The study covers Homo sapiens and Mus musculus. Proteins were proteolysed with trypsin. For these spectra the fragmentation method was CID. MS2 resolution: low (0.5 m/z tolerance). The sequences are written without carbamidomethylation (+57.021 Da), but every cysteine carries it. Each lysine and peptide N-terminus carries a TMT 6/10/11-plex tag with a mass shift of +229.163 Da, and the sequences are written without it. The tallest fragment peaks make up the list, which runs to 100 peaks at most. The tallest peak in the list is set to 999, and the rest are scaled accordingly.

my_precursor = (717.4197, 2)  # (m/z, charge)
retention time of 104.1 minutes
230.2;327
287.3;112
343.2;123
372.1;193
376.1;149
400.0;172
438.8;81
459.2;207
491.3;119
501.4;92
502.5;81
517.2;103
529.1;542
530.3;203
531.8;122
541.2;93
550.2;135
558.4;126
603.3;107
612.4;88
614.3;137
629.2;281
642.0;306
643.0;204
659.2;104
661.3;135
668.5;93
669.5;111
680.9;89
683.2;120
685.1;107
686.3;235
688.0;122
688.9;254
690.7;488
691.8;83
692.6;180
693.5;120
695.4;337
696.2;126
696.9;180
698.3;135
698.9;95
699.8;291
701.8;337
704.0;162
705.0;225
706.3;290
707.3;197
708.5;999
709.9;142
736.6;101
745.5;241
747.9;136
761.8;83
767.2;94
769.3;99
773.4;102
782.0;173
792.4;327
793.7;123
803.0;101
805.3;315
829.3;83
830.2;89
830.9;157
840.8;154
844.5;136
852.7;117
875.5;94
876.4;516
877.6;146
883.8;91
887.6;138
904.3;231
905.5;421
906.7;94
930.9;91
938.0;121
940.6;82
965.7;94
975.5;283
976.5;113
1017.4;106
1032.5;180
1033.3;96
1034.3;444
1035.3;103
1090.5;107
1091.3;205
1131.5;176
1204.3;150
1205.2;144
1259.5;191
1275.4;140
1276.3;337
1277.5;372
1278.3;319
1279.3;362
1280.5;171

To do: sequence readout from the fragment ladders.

Since the precursor at m/z 717.4197 has charge 2+, its neutral mass is 1432.825 Da.

Start at 19.018 (water plus a proton) and follow the y series from the C-terminus:
y? 459.2: +440.2 = a gap of unknown composition
y? 629.2: +170.0 = possibly A + V, or G + L/I
y? 792.4: +163.2 = Y
y? 905.5: +113.1 = L/I
y? 1034.3: +128.8 = E
Last y ion to MH+: 399.5 = possibly A + V, or G + L/I, after taking off the terminal +229.16

Start at 1.007 (a proton) and follow the b series from the N-terminus:
b1 287.3: +286.3 = G with the terminal +229.16
b2 400.0: +112.7 = L/I
b3 529.1: +129.1 = E
b4 642.0: +112.9 = L/I
b5 805.3: +163.3 = Y
b6 876.4: +71.1 = A
b7 975.5: +99.1 = V
b8 1032.5: +57.0 = G
b9 1131.5: +99.0 = V
b10 1259.5: +128.0 = Q
Final b -> MH+ less water: 156.3 = R

Match: GIEIYAVGVQR, calculated mass 1432.824 Da. Caveat: nothing in these steps tells L from I.

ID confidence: confident
Peak assignments:
- precursor-H2O++, 708.5
- b3, 529.1
- b6, 876.4
- y9, 1034.3
- y8, 905.5
- y7, 792.4
- b5, 805.3
- b4, 642.0
- b7, 975.5
- y6, 629.2
- y4, 459.2
- b3 M+1, 530.3
- a2, 372.1
- b10, 1259.5
- b8, 1032.5
- b9, 1131.5
- b2, 400.0
- a4, 614.3
- b7 M+1, 976.5
- b1, 287.3
- y9 M+1, 1035.3
- b8 M+1, 1033.3
- y8 M+1, 906.7